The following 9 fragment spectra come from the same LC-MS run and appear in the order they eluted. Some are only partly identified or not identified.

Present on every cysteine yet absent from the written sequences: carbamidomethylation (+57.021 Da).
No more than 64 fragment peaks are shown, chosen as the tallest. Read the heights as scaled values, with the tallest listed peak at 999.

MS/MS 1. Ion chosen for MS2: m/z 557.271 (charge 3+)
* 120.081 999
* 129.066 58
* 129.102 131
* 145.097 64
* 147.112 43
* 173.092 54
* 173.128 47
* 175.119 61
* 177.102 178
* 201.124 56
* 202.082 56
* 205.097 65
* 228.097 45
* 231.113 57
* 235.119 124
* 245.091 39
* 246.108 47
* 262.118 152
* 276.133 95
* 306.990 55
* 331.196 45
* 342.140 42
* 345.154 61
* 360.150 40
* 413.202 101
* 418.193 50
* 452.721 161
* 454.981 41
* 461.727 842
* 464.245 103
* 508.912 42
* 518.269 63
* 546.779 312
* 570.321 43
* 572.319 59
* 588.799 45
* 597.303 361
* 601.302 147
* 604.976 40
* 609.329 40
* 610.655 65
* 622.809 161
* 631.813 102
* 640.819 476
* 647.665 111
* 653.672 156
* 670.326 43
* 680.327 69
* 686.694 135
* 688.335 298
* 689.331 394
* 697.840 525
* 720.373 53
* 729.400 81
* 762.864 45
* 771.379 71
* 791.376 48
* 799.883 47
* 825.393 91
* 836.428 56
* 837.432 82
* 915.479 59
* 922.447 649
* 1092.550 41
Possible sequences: {"AGFNSTGLPHSHSTTR": 0.99}
Peak assignments: 175.119 is y1 | 464.245 is y4 | 601.302 is y5 | 688.335 is y6 | 825.393 is y7 | 413.202 is y7 2+ | 922.447 is y8 | 461.727 is y8 2+ | 518.269 is y9 2+ | 1092.550 is y10 | 546.779 is y10 2+ | 597.303 is y11 2+ | 640.819 is y12 2+ | 697.840 is y13 2+ | 771.379 is y14 2+ | 799.883 is y15 2+ | 129.066 is b2 | 276.133 is b3 | 670.326 is y6-H2O | 452.721 is y8-H2O 2+ | 631.813 is y12-H2O 2+ | 689.331 is y13-NH3 2+ | 762.864 is y14-NH3 2+ | 791.376 is y15-NH3 2+ | 177.102 is GF-CO internal | 202.082 is NS internal | 205.097 is GF internal | 228.097 is STG-H2O internal | 235.119 is PH internal | 246.108 is STG internal | 262.118 is FN internal | 360.150 is NSTG internal | 120.081 is imm. F

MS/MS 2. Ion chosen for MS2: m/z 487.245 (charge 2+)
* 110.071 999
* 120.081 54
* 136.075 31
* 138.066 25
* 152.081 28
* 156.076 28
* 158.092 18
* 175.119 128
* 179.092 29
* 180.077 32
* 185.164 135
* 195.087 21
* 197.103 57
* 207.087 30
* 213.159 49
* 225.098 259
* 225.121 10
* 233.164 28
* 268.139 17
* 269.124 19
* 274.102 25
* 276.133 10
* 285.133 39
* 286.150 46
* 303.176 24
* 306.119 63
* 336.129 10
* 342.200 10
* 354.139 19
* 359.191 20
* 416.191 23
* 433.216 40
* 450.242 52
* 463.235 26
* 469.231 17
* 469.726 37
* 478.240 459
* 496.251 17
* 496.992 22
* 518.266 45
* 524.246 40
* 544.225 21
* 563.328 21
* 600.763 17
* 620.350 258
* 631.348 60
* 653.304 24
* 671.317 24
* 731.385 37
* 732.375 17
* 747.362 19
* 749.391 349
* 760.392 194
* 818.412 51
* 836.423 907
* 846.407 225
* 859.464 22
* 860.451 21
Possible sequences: {"HSEGLFQR": 0.99}
Peak assignments: 175.119 is y1 | 303.176 is y2 | 450.242 is y3 | 563.328 is y4 | 620.350 is y5 | 749.391 is y6 | 836.423 is y7 | 225.098 is b2 | 354.139 is b3 | 524.246 is b5 | 671.317 is b6 | 158.092 is y1-NH3 | 286.150 is y2-NH3 | 433.216 is y3-NH3 | 731.385 is y6-H2O | 818.412 is y7-H2O | 207.087 is b2-H2O | 336.129 is b3-H2O | 653.304 is b6-H2O | 197.103 is a2 | 496.251 is a5 | 478.240 is precursor-H2O 2+ | 274.102 is SEG internal | 276.133 is FQ internal | 110.071 is imm. H | 120.081 is imm. F

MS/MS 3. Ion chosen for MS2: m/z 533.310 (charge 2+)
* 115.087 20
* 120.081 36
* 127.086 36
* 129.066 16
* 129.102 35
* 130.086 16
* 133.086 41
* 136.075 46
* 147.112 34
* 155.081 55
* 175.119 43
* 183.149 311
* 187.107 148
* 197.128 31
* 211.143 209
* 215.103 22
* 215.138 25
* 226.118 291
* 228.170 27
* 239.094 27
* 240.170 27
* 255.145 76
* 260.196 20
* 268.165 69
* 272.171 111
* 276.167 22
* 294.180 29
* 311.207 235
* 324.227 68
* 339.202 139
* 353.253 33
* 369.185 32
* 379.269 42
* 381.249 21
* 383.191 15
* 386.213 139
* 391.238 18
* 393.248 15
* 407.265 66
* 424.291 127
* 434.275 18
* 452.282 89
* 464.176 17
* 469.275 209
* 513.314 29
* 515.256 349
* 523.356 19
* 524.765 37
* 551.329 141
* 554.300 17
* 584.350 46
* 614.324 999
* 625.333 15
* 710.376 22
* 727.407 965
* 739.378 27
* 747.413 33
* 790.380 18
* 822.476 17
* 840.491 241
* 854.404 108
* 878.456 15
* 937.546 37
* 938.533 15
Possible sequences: {"AGPLLVENPR": 0.90}
Peak assignments: 175.119 is y1 | 272.171 is y2 | 386.213 is y3 | 515.256 is y4 | 614.324 is y5 | 727.407 is y6 | 840.491 is y7 | 937.546 is y8 | 469.275 is y8 2+ | 129.066 is b2 | 226.118 is b3 | 339.202 is b4 | 452.282 is b5 | 255.145 is y2-NH3 | 369.185 is y3-NH3 | 710.376 is y6-NH3 | 822.476 is y7-H2O | 434.275 is b5-H2O | 311.207 is a4 | 424.291 is a5 | 127.086 is GP-CO internal | 155.081 is GP internal | 183.149 is PL-CO internal | 211.143 is PL internal | 268.165 is GPL internal | 324.227 is PLL internal | 381.249 is GPLL internal

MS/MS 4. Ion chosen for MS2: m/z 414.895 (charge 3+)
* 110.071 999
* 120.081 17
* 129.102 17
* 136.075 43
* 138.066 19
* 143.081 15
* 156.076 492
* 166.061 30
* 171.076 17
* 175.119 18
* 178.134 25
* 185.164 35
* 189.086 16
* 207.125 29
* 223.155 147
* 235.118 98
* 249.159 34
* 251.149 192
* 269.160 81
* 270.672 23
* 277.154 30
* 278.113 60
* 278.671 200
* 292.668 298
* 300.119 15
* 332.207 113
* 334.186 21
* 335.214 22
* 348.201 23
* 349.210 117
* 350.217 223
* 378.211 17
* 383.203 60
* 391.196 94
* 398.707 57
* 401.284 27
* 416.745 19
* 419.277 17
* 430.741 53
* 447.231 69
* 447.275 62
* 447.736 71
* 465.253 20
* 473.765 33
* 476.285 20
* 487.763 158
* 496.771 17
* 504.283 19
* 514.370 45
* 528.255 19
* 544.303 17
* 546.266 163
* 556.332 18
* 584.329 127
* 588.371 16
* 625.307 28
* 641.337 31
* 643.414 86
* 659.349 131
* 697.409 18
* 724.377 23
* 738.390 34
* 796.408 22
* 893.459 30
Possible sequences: {"HLVPHLYNLH": 0.99}
Peak assignments: 156.076 is y1 | 269.160 is y2 | 383.203 is y3 | 546.266 is y4 | 659.349 is y5 | 796.408 is y6 | 398.707 is y6 2+ | 893.459 is y7 | 447.231 is y7 2+ | 496.771 is y8 2+ | 251.149 is b2 | 350.217 is b3 | 447.275 is b4 | 584.329 is b5 | 292.668 is b5 2+ | 697.409 is b6 | 349.210 is b6 2+ | 430.741 is b7 2+ | 487.763 is b8 2+ | 544.303 is b9 2+ | 138.066 is y1-H2O | 528.255 is y4-H2O | 332.207 is b3-H2O | 223.155 is a2 | 419.277 is a4 | 556.332 is a5 | 207.125 is PH-CO internal | 235.118 is PH internal | 249.159 is LY-CO internal | 277.154 is LY internal | 278.113 is YN internal | 334.186 is VPH internal | 348.201 is PHL internal | 391.196 is LYN internal | 504.283 is LYNL internal | 625.307 is PHLYN internal | 738.390 is PHLYNL internal | 110.071 is imm. H | 136.075 is imm. Y | 447.736 is y7 2+ iso1

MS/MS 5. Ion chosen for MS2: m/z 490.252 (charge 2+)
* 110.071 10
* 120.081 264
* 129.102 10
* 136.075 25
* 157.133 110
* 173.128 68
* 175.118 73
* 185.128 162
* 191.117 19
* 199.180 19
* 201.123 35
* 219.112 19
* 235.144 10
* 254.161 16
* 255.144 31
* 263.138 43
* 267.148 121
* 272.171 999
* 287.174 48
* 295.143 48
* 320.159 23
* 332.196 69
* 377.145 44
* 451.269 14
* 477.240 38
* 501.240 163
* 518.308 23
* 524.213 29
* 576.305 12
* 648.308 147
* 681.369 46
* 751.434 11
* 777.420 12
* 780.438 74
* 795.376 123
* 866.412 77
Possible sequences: {"IAFFGGDPR": 0.99}
Peak assignments: 175.118 is y1 | 272.171 is y2 | 501.240 is y5 | 648.308 is y6 | 795.376 is y7 | 866.412 is y8 | 185.128 is b2 | 332.196 is b3 | 254.161 is y2-H2O | 255.144 is y2-NH3 | 157.133 is a2 | 191.117 is AF-CO internal | 219.112 is AF internal | 267.148 is FF-CO internal | 295.143 is FF internal | 377.145 is FGGD internal | 120.081 is imm. F

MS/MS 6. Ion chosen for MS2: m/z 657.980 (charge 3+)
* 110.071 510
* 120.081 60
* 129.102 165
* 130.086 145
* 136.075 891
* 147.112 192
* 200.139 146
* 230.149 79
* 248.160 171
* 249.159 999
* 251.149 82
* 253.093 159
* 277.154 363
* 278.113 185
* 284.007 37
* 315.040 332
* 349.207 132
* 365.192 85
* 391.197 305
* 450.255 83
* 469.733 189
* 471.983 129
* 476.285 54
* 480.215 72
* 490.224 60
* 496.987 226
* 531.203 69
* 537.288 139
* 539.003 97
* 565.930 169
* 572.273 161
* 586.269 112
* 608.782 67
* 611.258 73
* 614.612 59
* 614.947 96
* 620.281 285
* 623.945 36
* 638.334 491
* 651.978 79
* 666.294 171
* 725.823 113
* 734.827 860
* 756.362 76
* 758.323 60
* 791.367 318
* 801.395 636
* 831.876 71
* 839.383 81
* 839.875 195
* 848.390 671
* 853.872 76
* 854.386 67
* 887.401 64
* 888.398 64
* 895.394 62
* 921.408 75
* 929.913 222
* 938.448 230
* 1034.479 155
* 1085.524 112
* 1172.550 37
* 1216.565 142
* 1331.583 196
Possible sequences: {"LYNLHDMFHYTSTTTK": 0.99}
Peak assignments: 147.112 is y1 | 248.160 is y2 | 349.207 is y3 | 450.255 is y4 | 537.288 is y5 | 638.334 is y6 | 801.395 is y7 | 938.448 is y8 | 469.733 is y8 2+ | 1085.524 is y9 | 1216.565 is y10 | 608.782 is y10 2+ | 1331.583 is y11 | 666.294 is y11 2+ | 734.827 is y12 2+ | 791.367 is y13 2+ | 848.390 is y14 2+ | 565.930 is y14 3+ | 929.913 is y15 2+ | 620.281 is y15 3+ | 277.154 is b2 | 391.197 is b3 | 756.362 is b6 | 887.401 is b7 | 1034.479 is b8 | 586.269 is b9 2+ | 129.102 is y1-H2O | 130.086 is y1-NH3 | 230.149 is y2-H2O | 725.823 is y12-H2O 2+ | 839.383 is y14-H2O 2+ | 839.875 is y14-NH3 2+ | 921.408 is y15-NH3 2+ | 853.872 is b14-H2O 2+ | 854.386 is b14-NH3 2+ | 249.159 is a2 | 651.978 is precursor-H2O 3+ | 251.149 is LH internal | 253.093 is HD internal | 278.113 is YN internal | 365.192 is NLH internal | 480.215 is NLHD internal | 531.203 is HDMF internal | 110.071 is imm. H | 120.081 is imm. F | 136.075 is imm. Y | 888.398 is b7 iso1

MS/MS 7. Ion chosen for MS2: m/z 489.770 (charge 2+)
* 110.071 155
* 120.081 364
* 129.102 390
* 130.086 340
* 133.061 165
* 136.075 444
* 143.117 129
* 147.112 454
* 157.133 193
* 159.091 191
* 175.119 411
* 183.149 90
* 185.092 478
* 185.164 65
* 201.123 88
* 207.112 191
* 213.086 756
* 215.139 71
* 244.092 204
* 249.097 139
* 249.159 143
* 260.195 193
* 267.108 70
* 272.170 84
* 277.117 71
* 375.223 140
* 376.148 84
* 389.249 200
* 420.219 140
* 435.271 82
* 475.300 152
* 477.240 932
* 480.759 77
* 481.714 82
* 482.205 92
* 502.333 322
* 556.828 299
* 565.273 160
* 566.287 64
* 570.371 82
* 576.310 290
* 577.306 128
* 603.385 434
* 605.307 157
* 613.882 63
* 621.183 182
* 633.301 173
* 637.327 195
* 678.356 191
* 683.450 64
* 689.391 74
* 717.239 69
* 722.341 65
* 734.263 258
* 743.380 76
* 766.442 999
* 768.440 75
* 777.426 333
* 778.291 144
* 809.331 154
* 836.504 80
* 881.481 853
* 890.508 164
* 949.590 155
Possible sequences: {"PDYTLTLR": 0.90}
Peak assignments: 175.119 is y1 | 389.249 is y3 | 502.333 is y4 | 603.385 is y5 | 766.442 is y6 | 881.481 is y7 | 213.086 is b2 | 376.148 is b3 | 185.092 is a2 | 480.759 is precursor-H2O 2+ | 136.075 is imm. Y

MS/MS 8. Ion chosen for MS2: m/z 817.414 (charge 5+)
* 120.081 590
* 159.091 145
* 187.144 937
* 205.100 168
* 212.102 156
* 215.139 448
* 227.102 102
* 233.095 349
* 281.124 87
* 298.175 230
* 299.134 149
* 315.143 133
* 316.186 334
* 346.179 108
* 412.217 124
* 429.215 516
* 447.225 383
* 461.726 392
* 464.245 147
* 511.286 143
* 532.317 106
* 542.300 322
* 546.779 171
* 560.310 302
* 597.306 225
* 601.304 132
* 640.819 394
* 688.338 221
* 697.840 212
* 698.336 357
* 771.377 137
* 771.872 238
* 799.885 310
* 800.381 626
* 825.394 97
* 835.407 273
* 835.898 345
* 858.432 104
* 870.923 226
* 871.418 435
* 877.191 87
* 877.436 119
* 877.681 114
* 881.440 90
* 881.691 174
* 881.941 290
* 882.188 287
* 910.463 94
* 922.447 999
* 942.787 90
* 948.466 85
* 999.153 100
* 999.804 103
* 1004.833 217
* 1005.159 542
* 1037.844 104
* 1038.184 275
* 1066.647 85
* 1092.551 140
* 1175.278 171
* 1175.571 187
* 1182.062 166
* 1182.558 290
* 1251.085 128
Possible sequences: {"TITMIPNSLVGLQTLHPYN[Deamidated]TFAAGFNSTGLPHSHSTTR": 0.35, "TITMIPNSLVGLQTLHPYNTFAAGFN[Deamidated]STGLPHSHSTTR": 0.30, "TITMIPNSLVGLQTLHPYNTFAAGFNSTGLPHSHSTTR isolated at M+1": 0.15, "TITMIPNSLVGLQ[Deamidated]TLHPYNTFAAGFNSTGLPHSHSTTR": 0.10}
Peak assignments, taking the likeliest candidate: 464.245 is y4 | 601.304 is y5 | 688.338 is y6 | 825.394 is y7 | 922.447 is y8 | 461.726 is y8 2+ | 1092.551 is y10 | 546.779 is y10 2+ | 597.306 is y11 2+ | 640.819 is y12 2+ | 697.840 is y13 2+ | 771.377 is y14 2+ | 799.885 is y15 2+ | 835.407 is y16 2+ | 870.923 is y17 2+ | 1182.558 is y22 2+ | 1251.085 is y23 2+ | 1005.159 is y28 3+ | 1038.184 is y29 3+ | 215.139 is b2 | 316.186 is b3 | 447.225 is b4 | 560.310 is b5 | 858.432 is b8 | 298.175 is b3-H2O | 429.215 is b4-H2O | 542.300 is b5-H2O | 187.144 is a2 | 532.317 is a5 | 205.100 is TM-CO internal | 212.102 is PN internal | 233.095 is TM internal | 281.124 is PNS-H2O internal | 299.134 is PNS internal | 346.179 is ITM internal | 412.217 is IPNS internal | 511.286 is PNSLV internal | 120.081 is imm. F | 698.336 is y13 2+ iso1 | 771.872 is y14 2+ iso1 | 871.418 is y17 2+ iso1

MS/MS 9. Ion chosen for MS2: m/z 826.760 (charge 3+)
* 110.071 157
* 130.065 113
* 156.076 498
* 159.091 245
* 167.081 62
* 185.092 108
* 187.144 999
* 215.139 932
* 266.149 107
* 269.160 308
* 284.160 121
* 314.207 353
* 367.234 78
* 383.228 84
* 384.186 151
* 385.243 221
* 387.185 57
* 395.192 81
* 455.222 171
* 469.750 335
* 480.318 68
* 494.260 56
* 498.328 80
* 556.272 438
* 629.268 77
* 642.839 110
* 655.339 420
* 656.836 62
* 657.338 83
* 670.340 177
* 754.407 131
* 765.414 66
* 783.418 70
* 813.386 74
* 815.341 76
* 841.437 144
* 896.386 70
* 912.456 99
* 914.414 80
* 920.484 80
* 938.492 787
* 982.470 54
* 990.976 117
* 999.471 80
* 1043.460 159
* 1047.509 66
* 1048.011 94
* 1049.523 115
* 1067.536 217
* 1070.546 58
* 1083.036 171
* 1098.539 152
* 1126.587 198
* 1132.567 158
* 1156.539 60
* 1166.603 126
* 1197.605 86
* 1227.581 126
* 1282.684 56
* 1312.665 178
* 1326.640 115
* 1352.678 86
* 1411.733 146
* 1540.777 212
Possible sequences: {"TLVALFTDHQWVEPSVVTADLH": 0.99}
Peak assignments: 156.076 is y1 | 269.160 is y2 | 384.186 is y3 | 455.222 is y4 | 556.272 is y5 | 655.339 is y6 | 754.407 is y7 | 841.437 is y8 | 938.492 is y9 | 469.750 is y9 2+ | 1067.536 is y10 | 1166.603 is y11 | 1352.678 is y12 | 990.976 is y17 2+ | 1047.509 is y18 2+ | 1083.036 is y19 2+ | 1132.567 is y20 2+ | 215.139 is b2 | 314.207 is b3 | 385.243 is b4 | 498.328 is b5 | 1126.587 is b10 | 1312.665 is b11 | 656.836 is b11 2+ | 1411.733 is b12 | 1540.777 is b13 | 920.484 is y9-H2O | 1049.523 is y10-H2O | 367.234 is b4-H2O | 480.318 is b5-H2O | 187.144 is a2 | 167.081 is PS-H2O internal | 185.092 is PS internal | 266.149 is PSV-H2O internal | 284.160 is PSV internal | 383.228 is PSVV internal | 387.185 is VTAD internal | 110.071 is imm. H | 159.091 is imm. W | 657.338 is b11 2+ iso1 | 1048.011 is y18 2+ iso1

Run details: Organism of origin: Homo sapiens. The method of fragmentation was HCD.